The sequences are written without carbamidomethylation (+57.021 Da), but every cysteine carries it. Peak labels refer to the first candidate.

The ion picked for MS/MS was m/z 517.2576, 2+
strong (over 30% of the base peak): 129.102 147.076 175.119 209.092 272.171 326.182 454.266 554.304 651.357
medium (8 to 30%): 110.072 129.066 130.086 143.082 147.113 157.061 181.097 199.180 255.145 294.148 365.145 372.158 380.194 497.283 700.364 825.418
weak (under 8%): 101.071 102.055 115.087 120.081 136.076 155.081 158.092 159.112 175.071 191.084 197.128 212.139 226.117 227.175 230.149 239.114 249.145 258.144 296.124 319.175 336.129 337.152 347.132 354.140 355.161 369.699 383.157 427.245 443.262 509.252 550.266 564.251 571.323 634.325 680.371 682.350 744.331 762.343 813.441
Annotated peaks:
y1: 175.119
y2: 272.171
y4: 497.283
y5: 554.304
y6: 651.357
y6++: 326.182
y7++: 369.699
y8: 825.418
b2: 209.092
b3: 296.124
b4: 383.157
b8: 762.343
y1-NH3: 158.092
y2-NH3: 255.145
y6-NH3: 634.325
b2-H2O: 191.084
b4-H2O: 365.145
b8-H2O: 744.331
a2: 181.097
a4: 355.161
int SS-CO: 147.076
int PG: 155.081
int SS-H2O: 157.061
int SS: 175.071
int PQ: 226.117
int PGPQ: 380.194
imm(Q): 101.071
Top hit: (-17.03)-QPSSPGPQPR
Probability correct: 99%
Also possible: n/a
Mods: cyclisation to pyroglutamate on the N-terminus | Molecular formula: C44H68N14O15 | Calculated monoisotopic mass: 1032.4989 Da | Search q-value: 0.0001 | From protein: Alpha-1-syntrophin (Snta1, Q61234) | Species: Mus musculus | Neutral mass: 1032.501 Da

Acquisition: The material is from Mus musculus. Sample details: genotype: wild type; material: skeletal muscle; extract: integral membrane fraction (carbonate-extracted); time: adult. Proteins were proteolysed with trypsin.